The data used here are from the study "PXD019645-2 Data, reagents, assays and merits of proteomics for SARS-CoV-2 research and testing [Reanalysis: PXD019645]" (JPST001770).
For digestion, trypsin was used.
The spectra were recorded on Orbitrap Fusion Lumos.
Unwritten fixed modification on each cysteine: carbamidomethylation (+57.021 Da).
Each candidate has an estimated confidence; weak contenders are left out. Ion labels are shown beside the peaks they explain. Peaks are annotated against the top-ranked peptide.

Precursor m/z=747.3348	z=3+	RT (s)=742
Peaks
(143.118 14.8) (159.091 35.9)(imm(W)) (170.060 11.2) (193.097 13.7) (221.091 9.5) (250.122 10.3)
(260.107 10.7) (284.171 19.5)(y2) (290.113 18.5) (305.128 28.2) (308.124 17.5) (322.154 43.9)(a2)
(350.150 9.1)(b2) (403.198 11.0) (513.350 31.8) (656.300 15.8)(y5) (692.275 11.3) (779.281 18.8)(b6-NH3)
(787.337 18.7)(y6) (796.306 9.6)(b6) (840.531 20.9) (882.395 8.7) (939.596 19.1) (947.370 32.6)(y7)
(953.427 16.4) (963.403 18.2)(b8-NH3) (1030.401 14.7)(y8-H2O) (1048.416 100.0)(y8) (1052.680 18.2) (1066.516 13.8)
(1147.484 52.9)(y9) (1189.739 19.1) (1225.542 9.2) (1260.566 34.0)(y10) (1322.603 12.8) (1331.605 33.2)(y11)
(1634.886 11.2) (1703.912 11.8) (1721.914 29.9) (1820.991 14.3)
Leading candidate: WYTANCLALVTCMNEEHK
Reliability: near certain
Alternative assignments: none found
PTMs: only the fixed ones
Precursor mass error: -1.5 ppm
Observed mass: 2238.983 Da